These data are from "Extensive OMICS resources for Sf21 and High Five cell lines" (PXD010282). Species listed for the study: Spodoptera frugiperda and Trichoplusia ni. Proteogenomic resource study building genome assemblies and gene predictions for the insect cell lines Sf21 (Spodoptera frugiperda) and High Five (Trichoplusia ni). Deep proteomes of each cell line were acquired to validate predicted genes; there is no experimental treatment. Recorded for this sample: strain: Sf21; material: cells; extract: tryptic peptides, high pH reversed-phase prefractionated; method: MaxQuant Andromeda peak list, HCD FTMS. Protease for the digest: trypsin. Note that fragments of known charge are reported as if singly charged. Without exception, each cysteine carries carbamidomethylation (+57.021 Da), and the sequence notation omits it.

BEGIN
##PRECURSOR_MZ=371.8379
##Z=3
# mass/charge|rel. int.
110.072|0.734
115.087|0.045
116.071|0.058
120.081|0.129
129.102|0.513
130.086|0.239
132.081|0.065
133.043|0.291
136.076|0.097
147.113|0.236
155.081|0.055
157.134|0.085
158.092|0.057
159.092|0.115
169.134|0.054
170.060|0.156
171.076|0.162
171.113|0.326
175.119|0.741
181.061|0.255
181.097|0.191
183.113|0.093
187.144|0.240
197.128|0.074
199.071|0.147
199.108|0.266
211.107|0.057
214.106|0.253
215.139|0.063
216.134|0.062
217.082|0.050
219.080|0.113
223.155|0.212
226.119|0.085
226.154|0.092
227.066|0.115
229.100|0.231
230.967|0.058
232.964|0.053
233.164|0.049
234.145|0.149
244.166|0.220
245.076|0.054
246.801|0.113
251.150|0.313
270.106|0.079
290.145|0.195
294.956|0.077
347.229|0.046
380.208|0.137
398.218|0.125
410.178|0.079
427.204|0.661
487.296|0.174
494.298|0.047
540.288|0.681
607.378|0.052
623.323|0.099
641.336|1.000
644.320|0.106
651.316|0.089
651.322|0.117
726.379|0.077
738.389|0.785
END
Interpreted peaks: y1 = 175.119, y2 = 290.145, y3 = 427.204, y3^2 = 214.106, y4 = 540.288, y5 = 641.336, y6 = 738.389, y6^3 = 246.801, b2 = 245.076, y1-NH3 = 158.092, y3-NH3 = 410.178, y5-H2O = 623.323, b2-H2O = 227.066, a2 = 217.082, PT-CO internal = 171.113, PT-H2O internal = 181.097, TI-CO internal = 187.144, TI-H2O internal = 197.128, PT internal = 199.108, TI internal = 215.139, IH-CO internal = 223.155, MP internal = 229.100, IH internal = 251.150, immonium H = 110.072
Proposed peptides:
* EDMPTIHDR [99%]
Modifications: none | Elemental formula: C45H72N14O17S | Intensity explained: 61% | Cleavages seen: 7 of 8 | Precursor neutral mass: 1112.492 Da